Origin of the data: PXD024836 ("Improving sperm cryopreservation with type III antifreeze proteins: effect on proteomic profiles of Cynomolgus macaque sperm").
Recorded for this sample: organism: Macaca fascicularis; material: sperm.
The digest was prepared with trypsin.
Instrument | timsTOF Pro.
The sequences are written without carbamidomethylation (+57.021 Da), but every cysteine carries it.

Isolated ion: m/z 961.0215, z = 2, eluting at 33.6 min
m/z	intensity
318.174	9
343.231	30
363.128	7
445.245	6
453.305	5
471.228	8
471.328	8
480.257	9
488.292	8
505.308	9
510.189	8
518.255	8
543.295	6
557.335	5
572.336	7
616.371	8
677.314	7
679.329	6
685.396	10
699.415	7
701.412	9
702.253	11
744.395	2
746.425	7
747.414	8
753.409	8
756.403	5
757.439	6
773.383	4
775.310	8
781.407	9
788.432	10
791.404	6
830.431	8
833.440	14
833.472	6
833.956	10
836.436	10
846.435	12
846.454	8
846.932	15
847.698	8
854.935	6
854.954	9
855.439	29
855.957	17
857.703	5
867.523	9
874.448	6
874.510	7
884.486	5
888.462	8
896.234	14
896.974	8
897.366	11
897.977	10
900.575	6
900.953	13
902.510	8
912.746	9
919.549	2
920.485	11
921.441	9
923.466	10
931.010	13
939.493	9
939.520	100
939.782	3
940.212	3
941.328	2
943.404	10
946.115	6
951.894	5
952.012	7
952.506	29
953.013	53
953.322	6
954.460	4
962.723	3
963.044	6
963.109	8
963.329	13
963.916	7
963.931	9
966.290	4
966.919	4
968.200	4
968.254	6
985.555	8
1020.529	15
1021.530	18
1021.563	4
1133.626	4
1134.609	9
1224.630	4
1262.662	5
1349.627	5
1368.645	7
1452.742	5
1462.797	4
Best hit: LVFGAK[+43.0058]EITYGNNKPVK (0.85)
PTMs: carbamylation on K6
Elemental formula: C88H141N23O25
Calculated monoisotopic mass: 1920.0469 Da
Explained intensity: 26%
Backbone bonds with an ion: 9 of 16
Residues the ladder does not order: L1-V2, G4-A5, T9-G11, P15-K17
Marked peaks: 343.231 -> y3, 471.328 -> y4, 488.292 -> b5, 699.415 -> y6, 744.395 -> y13-17^2+, 781.407 -> y14^2+, 788.432 -> b7, 846.435 -> y15-17^2+, 846.932 -> y15-17^2+ isotope, 854.954 -> y15^2+, 884.486 -> b8-17, 952.012 -> parent-18^2+, 952.506 -> parent-17^2+, 953.013 -> parent-17^2+ isotope, 985.555 -> b9-17, 1020.529 -> y9, 1021.530 -> y9 isotope, 1133.626 -> y10, 1262.662 -> y11